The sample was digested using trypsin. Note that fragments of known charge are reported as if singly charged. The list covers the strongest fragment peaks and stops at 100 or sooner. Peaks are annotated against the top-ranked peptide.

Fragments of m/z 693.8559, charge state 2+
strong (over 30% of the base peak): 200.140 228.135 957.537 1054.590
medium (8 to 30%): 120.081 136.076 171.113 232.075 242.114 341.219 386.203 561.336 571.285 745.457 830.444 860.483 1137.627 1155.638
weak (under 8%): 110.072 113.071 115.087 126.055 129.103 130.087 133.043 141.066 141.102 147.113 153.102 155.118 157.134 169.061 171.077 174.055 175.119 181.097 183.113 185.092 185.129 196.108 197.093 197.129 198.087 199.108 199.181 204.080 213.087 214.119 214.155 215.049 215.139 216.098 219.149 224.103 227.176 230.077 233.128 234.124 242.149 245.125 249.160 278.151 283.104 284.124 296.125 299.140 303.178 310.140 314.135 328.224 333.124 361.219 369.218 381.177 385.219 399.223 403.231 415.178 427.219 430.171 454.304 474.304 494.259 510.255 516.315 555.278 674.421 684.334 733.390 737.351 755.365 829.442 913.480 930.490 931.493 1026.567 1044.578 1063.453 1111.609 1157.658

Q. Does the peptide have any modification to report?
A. Yes. Reportable: carbamidomethylation on C2.

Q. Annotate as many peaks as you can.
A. 175.119 = y1, 361.219 = y3, 474.304 = y4, 561.336 = y5, 674.421 = y6, 745.457 = y7, 860.483 = y8, 957.537 = y9, 1054.590 = y10, 1155.638 = y11, 232.075 = b2, 333.124 = b3, 245.125 = y2-NH3, 1137.627 = y11-H2O, 204.080 = a2, 284.124 = int PDA, 310.140 = int PPD, 381.177 = int PPDA, 494.259 = int PPDAI, 133.043 = imm C(cam)

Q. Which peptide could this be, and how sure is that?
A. {"AC[Carbamidomethyl]TPPDAISLVSR": 0.99}

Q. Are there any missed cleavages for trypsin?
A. The peptide contains none.

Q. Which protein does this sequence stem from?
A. Glycogen synthase kinase-3 beta isoform X1 (LOC118281911, A0A9R0DKK1, Spodoptera frugiperda), residues 373 to 385 (not unique: other genes encoding it, 3).

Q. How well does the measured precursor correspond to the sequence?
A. Theoretical m/z = 693.8559, thus error = 0.0 ppm.

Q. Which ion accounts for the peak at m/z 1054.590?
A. For m/z 1054.590, the assignment is y10: the last 10 residues (PPDAISLVSR), charge 1+.